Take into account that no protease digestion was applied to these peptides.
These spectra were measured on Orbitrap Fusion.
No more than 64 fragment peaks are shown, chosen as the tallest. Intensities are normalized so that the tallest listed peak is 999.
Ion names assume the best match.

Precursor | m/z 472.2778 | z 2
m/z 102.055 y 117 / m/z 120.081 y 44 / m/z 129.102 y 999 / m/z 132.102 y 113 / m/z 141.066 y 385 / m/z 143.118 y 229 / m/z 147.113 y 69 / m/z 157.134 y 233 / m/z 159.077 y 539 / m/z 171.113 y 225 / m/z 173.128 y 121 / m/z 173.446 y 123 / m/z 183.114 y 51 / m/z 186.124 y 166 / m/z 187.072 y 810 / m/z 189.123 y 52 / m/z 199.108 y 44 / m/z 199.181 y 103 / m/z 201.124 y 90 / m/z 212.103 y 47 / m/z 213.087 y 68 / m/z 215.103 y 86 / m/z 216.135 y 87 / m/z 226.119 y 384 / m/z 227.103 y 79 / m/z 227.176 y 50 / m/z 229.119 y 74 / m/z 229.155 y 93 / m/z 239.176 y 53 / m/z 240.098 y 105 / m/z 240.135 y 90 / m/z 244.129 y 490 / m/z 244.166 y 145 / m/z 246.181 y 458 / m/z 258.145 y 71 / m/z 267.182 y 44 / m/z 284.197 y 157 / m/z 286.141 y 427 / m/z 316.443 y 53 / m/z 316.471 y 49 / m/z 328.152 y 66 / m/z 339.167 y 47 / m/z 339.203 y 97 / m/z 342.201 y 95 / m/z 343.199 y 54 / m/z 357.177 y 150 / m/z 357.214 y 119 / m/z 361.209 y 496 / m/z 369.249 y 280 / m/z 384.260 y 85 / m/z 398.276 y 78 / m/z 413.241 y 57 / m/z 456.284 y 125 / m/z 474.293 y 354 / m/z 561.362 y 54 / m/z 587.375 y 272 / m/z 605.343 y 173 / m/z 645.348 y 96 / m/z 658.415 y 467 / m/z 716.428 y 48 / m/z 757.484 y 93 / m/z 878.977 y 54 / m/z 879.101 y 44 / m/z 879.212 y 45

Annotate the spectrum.
102.055 imm(E); 143.118 int VA-28; 159.077 a2; 171.113 int VA; 187.072 b2; 199.181 int II-28; 201.124 int EV-28; 216.135 int DK-28; 227.176 int II; 229.119 int EV; 229.155 y2-17; 244.129 int DK; 246.181 y2; 258.145 a3; 284.197 int VAI; 286.141 b3; 339.167 b4-18; 342.201 int IID; 343.199 y3-18; 357.177 b4; 357.214 int IDK; 361.209 y3; 413.241 int EVAI; 456.284 y4-18; 474.293 y4; 587.375 y5; 658.415 y6; 757.484 y7

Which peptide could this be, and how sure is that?
1) GEVAIIDKV, 0.99

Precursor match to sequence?
+2.6 ppm, based on a calculated m/z of 472.2766.

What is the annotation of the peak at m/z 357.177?
The identity of the m/z 357.177 peak is b4: the first 4 residues (GEVA), charge 1+.